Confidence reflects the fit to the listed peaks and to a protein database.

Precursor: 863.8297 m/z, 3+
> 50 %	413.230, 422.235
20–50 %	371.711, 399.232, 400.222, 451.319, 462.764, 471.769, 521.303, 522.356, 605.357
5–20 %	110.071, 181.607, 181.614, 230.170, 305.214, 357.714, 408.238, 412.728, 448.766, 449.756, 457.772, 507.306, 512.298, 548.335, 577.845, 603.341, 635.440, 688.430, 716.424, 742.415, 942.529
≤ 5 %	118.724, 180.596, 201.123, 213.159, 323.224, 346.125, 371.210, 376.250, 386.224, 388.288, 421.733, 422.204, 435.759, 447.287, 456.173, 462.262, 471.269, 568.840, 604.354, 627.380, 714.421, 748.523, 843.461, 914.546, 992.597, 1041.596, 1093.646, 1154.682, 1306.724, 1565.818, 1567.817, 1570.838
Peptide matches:
1. [TMTpro]-AATGHTVVLVDQTEDILAK[TMTpro] (confidence 99%)
PTMs: a TMTpro tag on the N-terminus and a TMTpro tag on K19
Calculated mass: 2588.4671 Da
Bond coverage: 16 of 18
Protein: Hydroxyacyl-coenzyme A dehydrogenase, mitochondrial (HADH, Q16836)
Protein's organism: Homo sapiens
Cleavage: one end was not made by the enzyme
Order not shown by the fragments: D11-Q12, E14-D15
Fragment annotation: 110.071 [H immonium], 201.123 [TV internal], 213.159 [VL internal], 305.214 [tag ion], 346.125 [TED internal], 371.711 [b5^2], 376.250 [b1], 413.230 [b6-18^2], 422.235 [b6^2], 447.287 [b2], 451.319 [y1], 462.764 [b7-18^2], 471.769 [b7^2], 512.298 [b8-18^2], 521.303 [b8^2], 522.356 [y2], 548.335 [b3], 568.840 [b9-18^2], 577.845 [b9^2], 605.357 [b4], 627.380 [b10^2], 635.440 [y3], 714.421 [a5], 742.415 [b5], 748.523 [y4], 843.461 [b6], 942.529 [b7], 992.597 [y6], 1041.596 [b8], 1093.646 [y7], 1154.682 [b9]

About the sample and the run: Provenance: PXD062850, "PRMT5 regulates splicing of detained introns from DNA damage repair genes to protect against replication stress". The sample originates from Homo sapiens. The protease here was trypsin. These are HCD spectra acquired on Orbitrap Eclipse.